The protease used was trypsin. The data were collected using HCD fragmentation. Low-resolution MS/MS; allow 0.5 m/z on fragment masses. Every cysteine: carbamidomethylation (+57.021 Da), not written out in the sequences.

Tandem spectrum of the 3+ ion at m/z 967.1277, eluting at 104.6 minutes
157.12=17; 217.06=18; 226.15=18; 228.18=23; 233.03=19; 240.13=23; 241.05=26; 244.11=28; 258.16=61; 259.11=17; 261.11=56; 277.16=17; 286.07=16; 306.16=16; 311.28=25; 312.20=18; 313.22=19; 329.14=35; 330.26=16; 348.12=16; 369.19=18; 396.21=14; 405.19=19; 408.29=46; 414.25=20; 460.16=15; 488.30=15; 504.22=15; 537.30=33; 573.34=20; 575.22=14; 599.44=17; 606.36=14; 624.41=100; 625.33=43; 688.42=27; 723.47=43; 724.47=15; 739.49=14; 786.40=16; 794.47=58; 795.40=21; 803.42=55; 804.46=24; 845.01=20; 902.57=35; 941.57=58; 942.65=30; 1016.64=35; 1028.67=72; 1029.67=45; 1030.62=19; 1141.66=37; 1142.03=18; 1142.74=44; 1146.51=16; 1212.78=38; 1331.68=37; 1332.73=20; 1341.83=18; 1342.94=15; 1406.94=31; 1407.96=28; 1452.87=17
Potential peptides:
#1 LGGLM(ox)EADVNEEGVQEALSFAVSEFNK	99%
PTMs: oxidation on M5; Elemental formula: C125H195N31O46S; Theoretical neutral mass: 2898.3593 Da; Precursor mass error: +0.7 ppm; Intensity explained: 58%; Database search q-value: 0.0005; Measured neutral mass: 2898.361 Da; Order not shown by the fragments: L1-G3, L4-M5, E12-G13, V14-Q15, N26-K27
Peak annotations: {"228.18": "b3", "261.11": "y2", "408.29": "y3", "488.30": "b5", "537.30": "y4", "573.34": "b11²⁺", "599.44": "b6-H2O", "606.36": "y5-H2O", "624.41": "y5", "625.33": "y5 13C", "688.42": "b7", "723.47": "y6", "724.47": "y6 13C", "794.47": "y7", "795.40": "y7 13C", "803.42": "b8", "804.46": "b8 13C", "902.57": "b9", "941.57": "y8", "1016.64": "b10", "1028.67": "y9", "1029.67": "y9 13C", "1141.66": "y10", "1142.03": "y21²⁺", "1212.78": "y11", "1331.68": "b13", "1332.73": "b13 13C", "1341.83": "y12", "1342.94": "y12 13C"}